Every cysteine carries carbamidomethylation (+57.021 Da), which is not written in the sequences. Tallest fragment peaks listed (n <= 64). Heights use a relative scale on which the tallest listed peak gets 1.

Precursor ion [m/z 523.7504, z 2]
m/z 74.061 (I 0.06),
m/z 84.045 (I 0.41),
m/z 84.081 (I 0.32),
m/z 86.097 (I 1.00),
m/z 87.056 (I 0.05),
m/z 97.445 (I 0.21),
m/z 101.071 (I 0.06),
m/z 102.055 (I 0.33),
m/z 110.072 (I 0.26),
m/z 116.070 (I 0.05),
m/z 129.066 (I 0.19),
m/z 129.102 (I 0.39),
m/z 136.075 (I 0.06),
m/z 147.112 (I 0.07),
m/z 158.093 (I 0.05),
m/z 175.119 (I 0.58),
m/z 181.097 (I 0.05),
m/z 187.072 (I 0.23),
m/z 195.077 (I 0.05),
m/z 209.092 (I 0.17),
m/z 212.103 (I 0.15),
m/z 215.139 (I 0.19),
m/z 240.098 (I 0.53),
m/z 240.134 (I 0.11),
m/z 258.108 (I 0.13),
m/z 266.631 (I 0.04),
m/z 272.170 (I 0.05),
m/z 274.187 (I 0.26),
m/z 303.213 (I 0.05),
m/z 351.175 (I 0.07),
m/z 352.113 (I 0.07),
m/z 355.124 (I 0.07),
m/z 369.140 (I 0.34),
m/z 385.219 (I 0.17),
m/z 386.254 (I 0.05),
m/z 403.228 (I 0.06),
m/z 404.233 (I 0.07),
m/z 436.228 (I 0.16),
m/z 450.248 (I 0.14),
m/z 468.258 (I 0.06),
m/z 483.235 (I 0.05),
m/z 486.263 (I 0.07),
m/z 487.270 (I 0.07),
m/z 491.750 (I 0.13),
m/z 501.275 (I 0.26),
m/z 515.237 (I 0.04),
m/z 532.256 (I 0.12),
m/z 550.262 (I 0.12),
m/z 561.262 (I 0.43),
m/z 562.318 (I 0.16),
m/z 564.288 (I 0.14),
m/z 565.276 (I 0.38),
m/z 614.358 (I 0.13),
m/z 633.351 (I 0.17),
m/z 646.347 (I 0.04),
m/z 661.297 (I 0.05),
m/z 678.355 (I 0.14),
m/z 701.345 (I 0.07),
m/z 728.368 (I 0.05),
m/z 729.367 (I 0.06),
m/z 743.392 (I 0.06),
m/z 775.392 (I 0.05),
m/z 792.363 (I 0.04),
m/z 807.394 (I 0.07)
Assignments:
- 175.119: y1
- 303.213: y2
- 450.248: y3
- 565.276: y4
- 678.355: y5
- 807.394: y6
- 240.098: b2
- 369.140: b3
- 158.093: y1-NH3
- 501.275: y4-CH4SO
- 614.358: y5-CH4SO
- 352.113: b3-NH3
- 84.045: a1
- 212.103: a2
- 491.750: parent-CH4SO++
- 515.237: parent-NH3++
- 84.081: immonium K-NH3
- 86.097: immonium L/I
- 101.071: immonium Q
- 102.055: immonium E
Proposed sequence: (pyro)-QQEIDM(ox)KR
Posterior probability: 99%
Other contenders: none
Theoretical neutral mass: 1045.4862 Da
Precursor error: +0.0 ppm
Bonds covered: 6 of 7
From protein: Unconventional myosin-VI (Myo6, Q64331)
Residues: 1136-1143
Precursor neutral mass: 1045.486 Da
Order not shown by the fragments: Q1-Q2
Probable second peptide in the scan: KQQM(ox)LENQM(ox)EVR (3+, m/z 522.59): y2 274.187, b3 385.219, y3 403.228, b4 532.256, y4 550.262, y6 792.363

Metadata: The analysed material came from Mus musculus. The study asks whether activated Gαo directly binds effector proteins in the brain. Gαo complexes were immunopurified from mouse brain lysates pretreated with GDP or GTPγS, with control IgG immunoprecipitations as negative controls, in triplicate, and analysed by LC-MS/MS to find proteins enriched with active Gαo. The sample: material: whole brain lysate immunoprecipitate; treatment: control IgG IP; extract: gel plug in-gel tryptic digest. The proteins underwent trypsin digestion. The fragmentation method was HCD, and the measurements were made on Q Exactive Plus.